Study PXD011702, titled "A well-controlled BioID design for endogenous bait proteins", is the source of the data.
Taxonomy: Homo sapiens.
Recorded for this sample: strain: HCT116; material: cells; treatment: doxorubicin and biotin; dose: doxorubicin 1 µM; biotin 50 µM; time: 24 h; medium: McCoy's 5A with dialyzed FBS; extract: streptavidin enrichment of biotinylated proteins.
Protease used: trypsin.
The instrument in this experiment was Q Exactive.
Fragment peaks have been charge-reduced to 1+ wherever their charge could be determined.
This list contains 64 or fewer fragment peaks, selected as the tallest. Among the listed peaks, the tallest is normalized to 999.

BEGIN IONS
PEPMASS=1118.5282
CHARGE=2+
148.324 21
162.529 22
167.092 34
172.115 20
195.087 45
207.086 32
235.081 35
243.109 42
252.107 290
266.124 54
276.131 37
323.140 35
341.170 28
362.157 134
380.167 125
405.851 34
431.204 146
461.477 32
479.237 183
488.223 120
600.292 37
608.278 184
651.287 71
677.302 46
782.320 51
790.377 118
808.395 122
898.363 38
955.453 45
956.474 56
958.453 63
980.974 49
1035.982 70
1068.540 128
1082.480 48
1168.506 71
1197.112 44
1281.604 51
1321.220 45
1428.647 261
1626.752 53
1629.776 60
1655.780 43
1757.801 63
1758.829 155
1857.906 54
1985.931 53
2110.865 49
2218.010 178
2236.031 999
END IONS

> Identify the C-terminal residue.
F, that is, phenylalanine.

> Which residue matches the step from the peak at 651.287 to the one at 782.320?
Here the gap is 131.033, a match for methionine (M) with its residue mass of 131.040.

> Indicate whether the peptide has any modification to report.
No modifications to list.

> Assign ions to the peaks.
precursor (2236.031); b2 (252.107); y12 (1428.647); b5 (608.278); b4 (479.237); y3 (431.204); b3-18 (362.157); b9 (1068.540); b3 (380.167); b7 (808.395); y4 (488.223); b7-18 (790.377); y10 (1168.506); y5 (651.287); b18(2+) (1035.982); y15 (1757.801); int(HQ) (266.124); y11 (1281.604); y6 (782.320); b6-18 (677.302); b8 (955.453); int(GH) (195.087); int(NQ) (243.109); y2-18 (276.131); b2-17 (235.081); int(GH-28) (167.092)

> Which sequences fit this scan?
1. HNQVESIFLSAIDMYGHQF (0.99)